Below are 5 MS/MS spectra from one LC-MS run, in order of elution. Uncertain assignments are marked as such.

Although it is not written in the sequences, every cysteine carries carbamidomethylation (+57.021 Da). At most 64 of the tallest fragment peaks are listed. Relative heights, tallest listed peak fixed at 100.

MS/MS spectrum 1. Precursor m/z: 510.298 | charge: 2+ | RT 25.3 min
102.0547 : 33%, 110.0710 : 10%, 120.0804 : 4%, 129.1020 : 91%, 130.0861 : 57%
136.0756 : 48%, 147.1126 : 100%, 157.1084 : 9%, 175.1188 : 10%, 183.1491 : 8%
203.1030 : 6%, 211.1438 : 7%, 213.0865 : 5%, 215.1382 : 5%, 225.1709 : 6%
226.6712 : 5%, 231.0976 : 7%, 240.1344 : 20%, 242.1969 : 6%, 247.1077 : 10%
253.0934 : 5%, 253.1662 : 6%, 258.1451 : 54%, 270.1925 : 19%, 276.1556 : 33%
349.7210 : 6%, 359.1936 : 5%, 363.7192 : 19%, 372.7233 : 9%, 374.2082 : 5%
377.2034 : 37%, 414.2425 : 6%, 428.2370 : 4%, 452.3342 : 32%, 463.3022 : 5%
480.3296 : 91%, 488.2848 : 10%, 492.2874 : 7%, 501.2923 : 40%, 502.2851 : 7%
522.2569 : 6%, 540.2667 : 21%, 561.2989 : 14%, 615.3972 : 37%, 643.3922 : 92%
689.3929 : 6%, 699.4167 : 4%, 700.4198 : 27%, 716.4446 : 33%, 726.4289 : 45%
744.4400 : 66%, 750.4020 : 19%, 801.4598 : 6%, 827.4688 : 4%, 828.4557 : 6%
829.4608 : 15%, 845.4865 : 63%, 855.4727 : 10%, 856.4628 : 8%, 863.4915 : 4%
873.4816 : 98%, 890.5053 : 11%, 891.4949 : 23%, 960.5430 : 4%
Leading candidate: none found

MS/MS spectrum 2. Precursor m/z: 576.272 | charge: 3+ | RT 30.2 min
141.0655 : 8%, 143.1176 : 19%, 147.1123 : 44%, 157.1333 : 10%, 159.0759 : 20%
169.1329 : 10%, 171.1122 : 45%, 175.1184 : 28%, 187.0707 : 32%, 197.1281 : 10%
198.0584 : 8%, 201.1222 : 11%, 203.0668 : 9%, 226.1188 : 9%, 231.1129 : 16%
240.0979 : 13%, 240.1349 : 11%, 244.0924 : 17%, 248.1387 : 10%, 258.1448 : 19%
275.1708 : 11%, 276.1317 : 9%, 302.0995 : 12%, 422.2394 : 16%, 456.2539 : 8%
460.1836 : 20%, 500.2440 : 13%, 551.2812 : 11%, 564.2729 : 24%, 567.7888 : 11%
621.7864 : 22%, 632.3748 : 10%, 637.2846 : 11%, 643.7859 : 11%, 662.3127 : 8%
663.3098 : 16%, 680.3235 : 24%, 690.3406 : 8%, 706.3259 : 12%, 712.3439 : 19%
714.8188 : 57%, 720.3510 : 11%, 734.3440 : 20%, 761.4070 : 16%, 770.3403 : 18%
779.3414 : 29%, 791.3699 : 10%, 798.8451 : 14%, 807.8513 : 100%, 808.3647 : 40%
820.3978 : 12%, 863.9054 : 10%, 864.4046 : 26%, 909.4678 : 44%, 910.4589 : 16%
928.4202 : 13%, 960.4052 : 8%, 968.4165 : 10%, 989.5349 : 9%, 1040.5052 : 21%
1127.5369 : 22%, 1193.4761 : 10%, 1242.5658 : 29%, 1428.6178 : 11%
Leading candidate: LGEGE(+14.02)GNM(+15.99)TKEEFQK, probability 0.45; or LGE(+14.02)GEGNM(+15.99)TKEEFQK, probability 0.40
Interpreted peaks, assuming the first:
143.1176 a2
147.1123 y1
171.1122 b2
244.0924 GEG internal
258.1448 y2-17
275.1708 y2
422.2394 y3
551.2812 y4
662.3127 y5-18
680.3235 y5
770.3403 y13-17^2+
798.8451 y14-17^2+
863.9054 p^2+
909.4678 y7

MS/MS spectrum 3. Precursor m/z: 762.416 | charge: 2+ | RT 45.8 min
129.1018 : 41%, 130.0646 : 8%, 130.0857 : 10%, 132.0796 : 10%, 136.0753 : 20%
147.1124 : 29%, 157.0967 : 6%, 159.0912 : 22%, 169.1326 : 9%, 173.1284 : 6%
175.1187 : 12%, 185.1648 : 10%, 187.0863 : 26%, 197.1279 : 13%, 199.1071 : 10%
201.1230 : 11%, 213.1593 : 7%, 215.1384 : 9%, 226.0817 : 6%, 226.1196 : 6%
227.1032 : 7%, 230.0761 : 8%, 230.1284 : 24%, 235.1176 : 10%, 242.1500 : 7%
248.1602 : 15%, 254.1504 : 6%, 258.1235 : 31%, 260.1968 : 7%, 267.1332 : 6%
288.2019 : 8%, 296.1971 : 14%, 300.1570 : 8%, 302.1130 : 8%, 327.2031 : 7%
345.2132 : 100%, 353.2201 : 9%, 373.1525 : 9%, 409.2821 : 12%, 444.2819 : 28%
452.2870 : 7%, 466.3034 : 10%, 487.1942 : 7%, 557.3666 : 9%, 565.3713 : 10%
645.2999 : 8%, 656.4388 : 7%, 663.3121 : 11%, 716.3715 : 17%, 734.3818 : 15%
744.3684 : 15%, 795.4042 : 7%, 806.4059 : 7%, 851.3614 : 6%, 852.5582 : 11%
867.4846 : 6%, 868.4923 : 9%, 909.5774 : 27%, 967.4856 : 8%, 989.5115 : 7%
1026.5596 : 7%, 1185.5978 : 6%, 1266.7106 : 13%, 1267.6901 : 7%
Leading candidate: AWN(+0.98)NQGPVVIVPTK, probability 0.90; or AWNN(+0.98)QGPVVIVPTK, probability 0.10
Order not shown by the fragments: A1-W2, P7-V8
Interpreted peaks, assuming the first:
129.1018 y1-18
130.0857 y1-17
147.1124 y1
159.0912 immonium W
169.1326 PV-28 internal
185.1648 VI-28 internal
197.1279 PV internal
199.1071 PT internal
213.1593 VI internal
230.0761 N(+0.98)N internal
230.1284 a2
248.1602 y2
254.1504 GPV internal
258.1235 b2
296.1971 PVV internal
302.1130 WN(+0.98) internal
327.2031 y3-18
345.2132 y3
353.2201 GPVV internal
373.1525 b3
409.2821 PVVI internal
444.2819 y4
487.1942 b4
557.3666 y5
656.4388 y6
851.3614 b8-17
852.5582 y8
909.5774 y9
1266.7106 y12

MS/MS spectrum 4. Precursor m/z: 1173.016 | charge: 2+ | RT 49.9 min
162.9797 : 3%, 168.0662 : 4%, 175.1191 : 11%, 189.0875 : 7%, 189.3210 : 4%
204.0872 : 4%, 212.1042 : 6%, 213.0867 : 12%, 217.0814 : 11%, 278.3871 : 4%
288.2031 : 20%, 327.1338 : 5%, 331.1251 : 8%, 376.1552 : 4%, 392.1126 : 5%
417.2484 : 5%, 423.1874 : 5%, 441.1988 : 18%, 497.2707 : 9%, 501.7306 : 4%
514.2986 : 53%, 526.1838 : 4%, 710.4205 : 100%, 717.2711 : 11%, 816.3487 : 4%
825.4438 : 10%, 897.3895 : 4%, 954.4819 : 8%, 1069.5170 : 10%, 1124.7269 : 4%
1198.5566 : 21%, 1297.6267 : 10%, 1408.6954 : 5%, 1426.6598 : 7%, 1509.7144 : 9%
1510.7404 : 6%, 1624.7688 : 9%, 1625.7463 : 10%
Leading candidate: VDN(+0.98)PDLDM(+15.99)EVEDEDPVPEIR picked at isotope +2, probability 0.85
Order not shown by the fragments: V1-M8, P15-V16
Interpreted peaks:
175.1191 y1
213.0867 N(+0.98)P internal
288.2031 y2
376.1552 LDM(+15.99) internal
392.1126 DM(+15.99)E internal
417.2484 y3
441.1988 N(+0.98)PDL internal
497.2707 y4-17
514.2986 y4
710.4205 y6
717.2711 PDLDM(+15.99)E internal
825.4438 y7
954.4819 y8
1069.5170 y9
1198.5566 y10
1297.6267 y11
1426.6598 y12
1509.7144 y13-64

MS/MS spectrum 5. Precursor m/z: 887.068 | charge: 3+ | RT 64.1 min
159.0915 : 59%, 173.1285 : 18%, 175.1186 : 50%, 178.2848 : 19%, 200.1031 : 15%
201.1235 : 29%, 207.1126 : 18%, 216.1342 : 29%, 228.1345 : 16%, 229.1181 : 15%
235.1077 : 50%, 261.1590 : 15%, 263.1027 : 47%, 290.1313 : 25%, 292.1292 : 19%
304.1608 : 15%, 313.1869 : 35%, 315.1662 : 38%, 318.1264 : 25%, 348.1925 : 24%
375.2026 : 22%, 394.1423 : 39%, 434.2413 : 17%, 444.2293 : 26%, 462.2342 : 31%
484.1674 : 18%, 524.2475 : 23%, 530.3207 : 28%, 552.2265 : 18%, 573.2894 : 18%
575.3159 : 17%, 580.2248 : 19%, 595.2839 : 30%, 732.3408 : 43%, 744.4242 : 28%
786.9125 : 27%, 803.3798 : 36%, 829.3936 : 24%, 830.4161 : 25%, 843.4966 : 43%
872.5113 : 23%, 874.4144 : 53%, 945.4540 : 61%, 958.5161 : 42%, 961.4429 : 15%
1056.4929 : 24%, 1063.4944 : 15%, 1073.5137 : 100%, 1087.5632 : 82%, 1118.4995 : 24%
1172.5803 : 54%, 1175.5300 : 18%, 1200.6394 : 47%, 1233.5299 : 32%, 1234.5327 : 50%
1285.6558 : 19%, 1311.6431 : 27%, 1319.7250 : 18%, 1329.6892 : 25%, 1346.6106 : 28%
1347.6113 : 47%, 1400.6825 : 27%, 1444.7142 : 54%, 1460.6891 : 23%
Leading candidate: none found

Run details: The protease used was trypsin. Instrument used: Orbitrap Fusion Lumos.